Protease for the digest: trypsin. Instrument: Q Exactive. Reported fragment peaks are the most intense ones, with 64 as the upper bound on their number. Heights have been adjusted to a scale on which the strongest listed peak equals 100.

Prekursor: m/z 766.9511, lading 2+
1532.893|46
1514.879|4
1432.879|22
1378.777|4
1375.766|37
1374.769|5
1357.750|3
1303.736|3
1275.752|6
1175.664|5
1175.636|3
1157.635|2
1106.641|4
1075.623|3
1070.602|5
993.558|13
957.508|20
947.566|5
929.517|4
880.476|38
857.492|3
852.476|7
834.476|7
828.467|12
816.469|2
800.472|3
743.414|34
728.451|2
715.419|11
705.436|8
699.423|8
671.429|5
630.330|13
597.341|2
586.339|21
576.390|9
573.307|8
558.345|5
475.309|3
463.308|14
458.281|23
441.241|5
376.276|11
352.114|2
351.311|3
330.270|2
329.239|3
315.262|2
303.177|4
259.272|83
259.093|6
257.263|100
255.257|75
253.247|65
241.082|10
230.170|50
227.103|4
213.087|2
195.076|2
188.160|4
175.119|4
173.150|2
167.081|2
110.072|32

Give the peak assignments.
230.170 [intact tag]; 376.276 [y1]; 458.281 [b1]; 463.308 [y2]; 558.345 [a2]; 576.390 [y3]; 586.339 [b2]; 671.429 [a3]; 699.423 [b3]; 705.436 [y4]; 800.472 [a4]; 816.469 [y5-H2O]; 828.467 [b4]; 834.476 [y5]; 929.517 [a5]; 947.566 [y6]; 957.508 [b5]; 1070.602 [b6]; 1075.623 [y7]; 1157.635 [b7]; 1532.893 [p]

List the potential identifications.
[TMT6plex]-K[Succinyl]QIEELSK[TMT6plex]
Reliability: good

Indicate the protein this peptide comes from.
Provicilin (P02855, Pisum sativum), residues 42 to 49; it is shared, with other genes numbering 4.

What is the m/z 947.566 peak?
The m/z 947.566 peak is y6, meaning the last 6 residues (IEELSK), charge 1+.

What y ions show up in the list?
y1, y2, y3, y4, y5, y6 and y7.

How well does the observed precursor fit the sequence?
Theory gives m/z 766.9504; the error is then +0.9 ppm.